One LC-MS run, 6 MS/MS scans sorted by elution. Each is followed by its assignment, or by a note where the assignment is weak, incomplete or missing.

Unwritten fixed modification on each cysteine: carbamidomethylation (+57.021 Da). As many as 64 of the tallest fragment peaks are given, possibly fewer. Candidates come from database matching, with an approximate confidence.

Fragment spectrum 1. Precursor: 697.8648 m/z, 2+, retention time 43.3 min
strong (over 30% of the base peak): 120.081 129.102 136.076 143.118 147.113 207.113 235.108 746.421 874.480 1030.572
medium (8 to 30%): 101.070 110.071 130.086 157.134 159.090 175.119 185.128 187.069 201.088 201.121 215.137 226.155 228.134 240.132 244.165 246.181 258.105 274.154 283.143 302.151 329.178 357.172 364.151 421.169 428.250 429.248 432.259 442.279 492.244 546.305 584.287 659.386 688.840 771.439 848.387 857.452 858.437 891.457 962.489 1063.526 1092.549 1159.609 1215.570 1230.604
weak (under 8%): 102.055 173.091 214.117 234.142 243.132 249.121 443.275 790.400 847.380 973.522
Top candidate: YAEGVQSLNWVK as its M+1 isotope - 0.99
Theoretical neutral mass: 1392.7038 Da; Cleavages seen: 10 of 11; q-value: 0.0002; Protein: FACT complex subunit (PSYICH_LOCUS9484, A0A9P0CT49); Protein's organism: Psylliodes chrysocephalus; Stretches of unproven order: Y1-A2
Explained peaks:
136.076 → Y immonium
207.113 → a2
235.108 → b2
129.102 → y1-H2O
874.480 → y7
1030.572 → y9
746.421 → y6
147.113 → y1
1159.609 → y10
857.452 → y7-NH3
546.305 → y4
421.169 → b4
246.181 → y2
364.151 → b3
432.259 → y3
228.134 → int(VQ)
130.086 → y1-NH3
428.250 → int(VQSL)
659.386 → y5
201.088 → int(AE)
159.090 → W immonium
688.840 → prec-NH3²⁺
101.070 → Q immonium
201.121 → int(SL)
187.069 → int(EG)
173.091 → int(AE-CO)
102.055 → E immonium

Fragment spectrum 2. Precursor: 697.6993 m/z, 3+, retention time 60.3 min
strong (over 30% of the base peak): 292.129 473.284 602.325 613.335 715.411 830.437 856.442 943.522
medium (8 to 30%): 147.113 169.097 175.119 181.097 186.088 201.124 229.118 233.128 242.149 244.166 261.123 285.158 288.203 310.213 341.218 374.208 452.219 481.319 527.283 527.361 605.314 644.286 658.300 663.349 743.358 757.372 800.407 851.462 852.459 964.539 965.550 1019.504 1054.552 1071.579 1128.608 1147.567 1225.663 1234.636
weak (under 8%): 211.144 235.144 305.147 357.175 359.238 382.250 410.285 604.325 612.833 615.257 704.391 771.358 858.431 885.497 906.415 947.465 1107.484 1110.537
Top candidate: IKEN[+0.9840]GDVVYQLDLENALR as its M+1 isotope - 0.90
Theoretical neutral mass: 2089.0691 Da; Cleavages seen: 12 of 17; Protein: Sulfhydryl oxidase (PSYICH_LOCUS12, A0A9P0CI35); Protein's organism: Psylliodes chrysocephalus; Stretches of unproven order: I1-D6
Explained peaks:
830.437 → y7
943.522 → y8
856.442 → b8
715.411 → y6
602.325 → y5
292.129 → int(YQ)
473.284 → y4
288.203 → y2
757.372 → b7
1071.579 → y9
175.119 → y1
1019.504 → b9
1147.567 → b10
1054.552 → y9-NH3
1234.636 → y10
201.124 → int(LD-CO)
186.088 → int(NA)
242.149 → int(QL)
229.118 → int(LD)
527.283 → y9-H2O²⁺
658.300 → b6
359.238 → y3
357.175 → int(QLD)

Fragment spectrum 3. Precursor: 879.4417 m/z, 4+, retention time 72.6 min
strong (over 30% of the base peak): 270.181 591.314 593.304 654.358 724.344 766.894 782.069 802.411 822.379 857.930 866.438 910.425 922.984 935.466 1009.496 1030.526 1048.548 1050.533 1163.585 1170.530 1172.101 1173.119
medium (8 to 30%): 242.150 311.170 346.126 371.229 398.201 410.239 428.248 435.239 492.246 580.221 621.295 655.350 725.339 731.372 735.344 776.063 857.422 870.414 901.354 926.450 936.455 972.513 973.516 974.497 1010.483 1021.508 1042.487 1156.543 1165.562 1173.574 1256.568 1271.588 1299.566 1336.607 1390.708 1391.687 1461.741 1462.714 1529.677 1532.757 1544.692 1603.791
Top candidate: AVVTGYSFTEDPSVNTLQAAANLDLISNADCKK as its M+2 isotope - 0.99
Theoretical neutral mass: 3511.7141 Da; Cleavages seen: 21 of 32; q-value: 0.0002; Protein: Peptidase S1 domain-containing protein (PSYICH_LOCUS1831, A0A9P0CHU8); Protein's organism: Psylliodes chrysocephalus; Stretches of unproven order: A1-V3, S7-T9, E10-D11, P12-V14, N22-L23, A29-D30, C31-K33
Explained peaks:
1163.585 → y10
822.379 → y7
1030.526 → y19²⁺
866.438 → y16²⁺
802.411 → y15²⁺
857.930 → y16-NH3²⁺
1172.101 → y22²⁺
922.984 → y17²⁺
935.466 → y8
270.181 → b3
1170.530 → b11
1048.548 → y9
766.894 → y14²⁺
591.314 → b6
1461.741 → y13
371.229 → b4
973.516 → y18²⁺
731.372 → y13²⁺
346.126 → int(TED)
435.239 → y3
1390.708 → y12
1532.757 → y14
857.422 → y16-H2O²⁺
1336.607 → b13-H2O
735.344 → y6
1603.791 → y15
410.239 → b5-H2O
1021.508 → y19-H2O²⁺
428.248 → b5
398.201 → int(PSVN)
926.450 → b9
621.295 → y5
242.150 → int(LQ)

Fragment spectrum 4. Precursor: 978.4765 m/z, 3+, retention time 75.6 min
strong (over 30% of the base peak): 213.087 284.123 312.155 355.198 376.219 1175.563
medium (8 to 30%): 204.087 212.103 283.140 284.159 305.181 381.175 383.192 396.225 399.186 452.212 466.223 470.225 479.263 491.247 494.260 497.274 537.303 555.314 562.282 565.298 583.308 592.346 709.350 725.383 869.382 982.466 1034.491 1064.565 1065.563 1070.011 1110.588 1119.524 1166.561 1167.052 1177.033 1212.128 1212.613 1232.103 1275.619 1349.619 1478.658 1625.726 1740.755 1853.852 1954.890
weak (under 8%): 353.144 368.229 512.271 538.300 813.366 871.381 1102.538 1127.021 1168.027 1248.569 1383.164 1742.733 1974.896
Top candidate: APDVSLPNALTIDFETEHLCFADAGTK as its M+1 isotope - 0.99
Theoretical neutral mass: 2931.3960 Da; Cleavages seen: 22 of 26; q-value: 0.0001; Protein: Nidogen (PSYICH_LOCUS5710, A0A9P0GBN4); Protein's organism: Psylliodes chrysocephalus; Stretches of unproven order: A1-D3, G25-K27
Explained peaks:
1175.563 → y21²⁺
284.123 → b3
312.155 → int(PDV)
355.198 → a4
213.087 → int(PD)
376.219 → y4
383.192 → b4
283.140 → int(PNA)
555.314 → a6
583.308 → b6
1740.755 → y15
1167.052 → y21-NH3²⁺
470.225 → b5
565.298 → b6-H2O
1119.524 → y10
869.382 → y8
396.225 → int(LPNA)
452.212 → b5-H2O
1954.890 → y17
1625.726 → y14
982.466 → y9
1275.619 → y23²⁺
1349.619 → y12
1034.491 → y18²⁺
305.181 → y3
1166.561 → y21-H2O²⁺
1232.103 → y22²⁺
399.186 → int(PDVS)
1853.852 → y16
709.350 → y7
212.103 → int(PN)
497.274 → int(PNALT)
562.282 → y6
1478.658 → y13
1070.011 → y19²⁺
491.247 → y5
512.271 → int(PDVSL)
813.366 → y14²⁺
1248.569 → y11
1127.021 → y20²⁺

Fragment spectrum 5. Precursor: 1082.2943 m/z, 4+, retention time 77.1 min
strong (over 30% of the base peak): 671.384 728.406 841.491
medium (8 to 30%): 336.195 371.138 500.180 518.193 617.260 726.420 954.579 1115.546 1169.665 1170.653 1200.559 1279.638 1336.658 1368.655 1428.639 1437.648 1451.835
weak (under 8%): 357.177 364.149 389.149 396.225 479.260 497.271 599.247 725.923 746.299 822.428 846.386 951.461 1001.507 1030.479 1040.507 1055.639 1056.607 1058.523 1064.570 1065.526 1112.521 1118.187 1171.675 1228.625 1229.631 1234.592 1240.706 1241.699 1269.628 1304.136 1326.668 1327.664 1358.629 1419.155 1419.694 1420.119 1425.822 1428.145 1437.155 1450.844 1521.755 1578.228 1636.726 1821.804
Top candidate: EMQEVESNLQEVVFDHLHSTAYQGTPLANTILGPTANIR as its M+3 isotope - 0.60; alternatively EMQEVESN[+0.9840]LQEVVFDHLHSTAYQGTPLANTILGPTANIR as its M+2 isotope - 0.20; alternatively EMQEVESNLQ[+0.9840]EVVFDHLHSTAYQGTPLANTILGPTANIR as its M+2 isotope - 0.05
The extra dalton could be deamidation or an isotope peak.
Protein: Mitochondrial-processing peptidase subunit beta (PSYICH_LOCUS8300, A0A9P0CSJ0); Protein's organism: Psylliodes chrysocephalus
Explained peaks (first sequence):
728.406 → y7
841.491 → y8
671.384 → y6
500.180 → b4-H2O
954.579 → y9
1428.639 → b25-NH3²⁺
371.138 → b3-H2O
1437.648 → b25²⁺ M+1
518.193 → b4
1451.835 → y14 M+1
336.195 → y6²⁺
1169.665 → y11
726.420 → y14²⁺ M+1
617.260 → b5
599.247 → b5-H2O
1241.699 → y12 M+1
389.149 → b3
1450.844 → y14
357.177 → int(QEV)
1240.706 → y12
497.271 → int(PLANT)
1437.155 → b25²⁺
1428.145 → b25-H2O²⁺
725.923 → y14²⁺
396.225 → int(PLAN)
746.299 → b6

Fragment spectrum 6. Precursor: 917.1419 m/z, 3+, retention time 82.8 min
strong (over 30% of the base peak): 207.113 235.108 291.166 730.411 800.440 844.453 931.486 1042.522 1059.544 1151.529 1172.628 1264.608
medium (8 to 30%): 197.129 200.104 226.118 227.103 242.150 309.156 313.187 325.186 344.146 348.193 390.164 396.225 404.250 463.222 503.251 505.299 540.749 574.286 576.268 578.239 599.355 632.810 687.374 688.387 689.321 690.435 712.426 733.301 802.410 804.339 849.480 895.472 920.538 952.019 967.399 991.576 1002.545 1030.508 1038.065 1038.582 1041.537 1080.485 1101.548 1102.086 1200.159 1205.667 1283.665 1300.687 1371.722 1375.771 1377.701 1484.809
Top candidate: AYLDDPEYLALLAQLQSNPQTLGSK as its M+1 isotope - 0.99
Theoretical neutral mass: 2747.4018 Da; Cleavages seen: 18 of 24; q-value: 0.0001; Protein: Stress-induced-phosphoprotein 1 (PSYICH_LOCUS12212, A0A9P0D9B6); Protein's organism: Psylliodes chrysocephalus; Stretches of unproven order: A1-Y2, D5-E7, P19-Q20, G23-K25
Explained peaks:
730.411 → y7
931.486 → y9
207.113 → a2
235.108 → b2
1059.544 → y10
291.166 → y3
1151.529 → b10
1172.628 → y11
844.453 → y8
1264.608 → b11
1042.522 → y10-NH3
505.299 → y5
1371.722 → y13
404.250 → y4
1300.687 → y12
1080.485 → b9
804.339 → b7
344.146 → int(LDD)
967.399 → b8
348.193 → b3
313.187 → int(LAQ)
687.374 → int(PEYLAL)
574.286 → int(PEYLA)
200.104 → int(AQ)
242.150 → int(QL)
390.164 → int(PEY)
463.222 → b4
1283.665 → y12-NH3
227.103 → int(PE)
1041.537 → y10-H2O
1484.809 → y14
1377.701 → b12
503.251 → int(PEYL)
226.118 → int(PQ)

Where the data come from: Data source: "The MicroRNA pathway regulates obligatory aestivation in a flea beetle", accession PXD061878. The biological source of the sample is Psylliodes chrysocephalus. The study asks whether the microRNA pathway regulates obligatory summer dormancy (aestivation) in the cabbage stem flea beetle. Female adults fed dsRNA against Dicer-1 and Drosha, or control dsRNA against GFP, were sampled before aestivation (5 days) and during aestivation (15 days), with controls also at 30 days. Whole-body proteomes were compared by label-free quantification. Recorded for this sample: material: whole body, adult females (pool of 4). Proteolysis was carried out with trypsin. Instrument: Q Exactive; fragmentation: HCD.